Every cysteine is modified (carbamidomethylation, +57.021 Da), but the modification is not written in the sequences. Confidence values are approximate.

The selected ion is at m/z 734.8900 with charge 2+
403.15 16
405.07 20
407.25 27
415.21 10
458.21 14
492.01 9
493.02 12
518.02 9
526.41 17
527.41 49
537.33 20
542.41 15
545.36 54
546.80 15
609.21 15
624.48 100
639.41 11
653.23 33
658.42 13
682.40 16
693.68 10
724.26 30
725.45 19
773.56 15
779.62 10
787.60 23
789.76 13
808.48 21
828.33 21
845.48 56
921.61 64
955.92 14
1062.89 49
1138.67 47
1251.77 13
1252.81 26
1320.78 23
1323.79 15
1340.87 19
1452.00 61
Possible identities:
  KYDQFYPPVIAK (99%)
Bonds covered: 7 of 11
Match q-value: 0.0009
Order not fixed by the main ion series: Y2-D3, Q4-F5, P8-V9, A11-K12
Interpreted peaks:
y(5)	527.41
y(6)	624.48
y(7)	787.60
y(9)	1062.89
y(11)	1340.87
b(3)	407.25
b(5)	682.40
b(6)	845.48
b(9)	1138.67
b(10)	1251.77
y(11)-17	1323.79

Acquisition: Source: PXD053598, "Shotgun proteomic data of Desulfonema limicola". The sample derives from Desulfonema limicola str. Jadebusen. Proteogenomic study of substrate-dependent catabolic and regulatory networks in the sulfate-reducing family Desulfobacteraceae. This dataset covers shotgun proteomes (soluble fraction) of Desulfonema limicola grown anaerobically with different organic substrates, here butyrate and a fatty acid mix, in biological replicates. Conditions of this sample: strain: Jadebusen; material: cells; extract: whole-cell urea/thiourea lysate, tryptic in-solution digest (shotgun). enzyme=trypsin. The data come from Bruker Daltonics amaZon series. Expect fragment mass errors of up to 0.5 m/z.